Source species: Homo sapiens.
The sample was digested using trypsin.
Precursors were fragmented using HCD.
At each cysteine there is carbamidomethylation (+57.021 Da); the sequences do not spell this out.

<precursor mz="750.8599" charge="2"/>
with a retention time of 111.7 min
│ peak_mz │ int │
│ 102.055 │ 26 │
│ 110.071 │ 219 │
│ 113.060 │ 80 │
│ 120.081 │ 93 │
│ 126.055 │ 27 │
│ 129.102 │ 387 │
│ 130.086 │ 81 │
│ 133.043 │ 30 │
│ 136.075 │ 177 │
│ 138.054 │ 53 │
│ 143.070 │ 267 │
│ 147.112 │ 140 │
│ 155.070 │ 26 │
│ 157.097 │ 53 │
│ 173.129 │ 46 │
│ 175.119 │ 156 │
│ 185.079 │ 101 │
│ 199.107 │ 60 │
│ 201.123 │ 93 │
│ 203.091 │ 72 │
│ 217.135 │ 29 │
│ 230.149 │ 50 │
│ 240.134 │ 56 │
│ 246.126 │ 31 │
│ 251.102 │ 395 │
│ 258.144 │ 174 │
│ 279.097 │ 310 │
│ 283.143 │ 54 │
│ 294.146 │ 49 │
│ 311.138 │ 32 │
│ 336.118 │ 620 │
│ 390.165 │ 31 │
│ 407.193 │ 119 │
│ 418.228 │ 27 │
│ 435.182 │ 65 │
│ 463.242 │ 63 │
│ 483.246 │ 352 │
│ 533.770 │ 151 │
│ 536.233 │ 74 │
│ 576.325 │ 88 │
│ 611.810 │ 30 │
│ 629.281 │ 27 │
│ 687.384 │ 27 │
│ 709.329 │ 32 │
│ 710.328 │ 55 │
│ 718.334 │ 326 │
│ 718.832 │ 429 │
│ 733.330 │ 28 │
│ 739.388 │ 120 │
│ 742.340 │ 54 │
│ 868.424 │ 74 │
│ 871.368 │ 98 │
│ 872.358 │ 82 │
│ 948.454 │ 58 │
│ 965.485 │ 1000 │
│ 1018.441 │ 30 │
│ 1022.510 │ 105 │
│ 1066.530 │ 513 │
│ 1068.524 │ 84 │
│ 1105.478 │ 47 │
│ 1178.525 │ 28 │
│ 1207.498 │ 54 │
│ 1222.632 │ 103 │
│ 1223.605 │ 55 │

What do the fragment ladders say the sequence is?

Precursor: m/z 750.8599; charge: 2+; neutral mass: 1499.705 Da.

The y ladder begins at 19.018 (water plus a proton) and is read from the C-terminus:
y1 175.119: +156.101 = R
y3 463.242: +288.123 = a gap (could be C(+57.02) + K, in either order)
y4 576.325: +113.083 = L/I
y5 739.388: +163.063 = Y
y6 868.424: +129.036 = E
y7 965.485: +97.061 = P
y8 1066.530: +101.045 = T
y 1222.632: +156.102 = a gap (could be R, or G + V, in either order)
Subtracting the last y ion from MH+: 278.08 = a gap (could be D + Y, or M + M(+15.99), in either order)

b ladder (N-terminus first), start = proton (1.007):
b2 279.097: +278.090 = a gap (could be D + Y, or F + M, or M + M(+15.99), in either order)
b3 336.118: +57.021 = G
b4 435.182: +99.064 = V
b5 536.233: +101.051 = T

So far the sequence reads (278.090 Da)GVTPEYL(288.123 Da)R, with masses in place of the unread parts. Each L may be isoleucine.

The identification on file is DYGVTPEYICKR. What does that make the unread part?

Gap 278.090 -> DY (278.090)
Gap 288.123 -> C(+57.02)K (288.126)
Whole peptide: calculated 1499.708 Da, measured 1499.705.

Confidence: 0.99
Peaks accounted for:
* 102.055 = imm. E
* 129.102 = int GV-CO
* 133.043 = imm. C(cam)
* 136.075 = imm. Y
* 157.097 = int GV
* 173.129 = int VT-CO
* 175.119 = y1
* 199.107 = int TP
* 201.123 = int VT
* 240.134 = int GVT-H2O
* 251.102 = a2
* 258.144 = int GVT
* 279.097 = b2
* 336.118 = b3
* 390.165 = int PEY
* 407.193 = a4
* 435.182 = b4
* 463.242 = y3
* 483.246 = y7^2
* 533.770 = y8^2
* 536.233 = b5
* 576.325 = y4
* 611.810 = y10^2
* 739.388 = y5
* 742.340 = parent-NH3^2
* 868.424 = y6
* 948.454 = y7-NH3
* 965.485 = y7
* 1066.530 = y8
* 1222.632 = y10